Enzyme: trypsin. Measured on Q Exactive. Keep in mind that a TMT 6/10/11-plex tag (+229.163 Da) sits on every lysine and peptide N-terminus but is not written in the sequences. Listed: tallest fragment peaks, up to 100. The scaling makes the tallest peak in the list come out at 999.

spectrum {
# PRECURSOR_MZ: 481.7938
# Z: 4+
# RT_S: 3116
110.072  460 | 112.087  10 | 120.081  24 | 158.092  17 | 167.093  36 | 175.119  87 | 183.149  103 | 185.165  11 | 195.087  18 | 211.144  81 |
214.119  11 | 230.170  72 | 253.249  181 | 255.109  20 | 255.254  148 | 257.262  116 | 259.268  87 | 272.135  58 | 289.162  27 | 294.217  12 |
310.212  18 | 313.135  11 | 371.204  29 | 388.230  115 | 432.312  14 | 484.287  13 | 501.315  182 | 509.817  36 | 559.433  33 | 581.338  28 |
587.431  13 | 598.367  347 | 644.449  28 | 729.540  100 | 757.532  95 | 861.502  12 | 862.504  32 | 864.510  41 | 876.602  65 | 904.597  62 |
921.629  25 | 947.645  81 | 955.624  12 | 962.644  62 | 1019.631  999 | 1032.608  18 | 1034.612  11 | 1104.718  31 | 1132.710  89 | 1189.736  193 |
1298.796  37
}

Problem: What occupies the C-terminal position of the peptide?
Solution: R, arginine.

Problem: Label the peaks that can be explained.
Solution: immonium H at 110.072 | immonium R-17 at 112.087 | immonium F at 120.081 | y1-17 at 158.092 | internal GH-28 at 167.093 | y1 at 175.119 | internal PL-28 at 183.149 | internal GH at 195.087 | internal PL at 211.144 | internal VN at 214.119 | intact tag at 230.170 | y2-17 at 272.135 | y2 at 289.162 | b1^2 at 294.217 | internal PLV at 310.212 | y3-17 at 371.204 | y3 at 388.230 | y4-17 at 484.287 | y4 at 501.315 | a1 at 559.433 | y5-17 at 581.338 | b1 at 587.431 | y5 at 598.367 | b2 at 644.449 | a3 at 729.540 | b3 at 757.532 | a4 at 876.602 | b4 at 904.597 | b5 at 1019.631 | a6 at 1104.718 | b6 at 1132.710 | b7 at 1189.736

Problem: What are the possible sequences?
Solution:
  KGLFDLGHPLVNR	99%

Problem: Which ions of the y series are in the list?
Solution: y1, y2, y3, y4 and y5.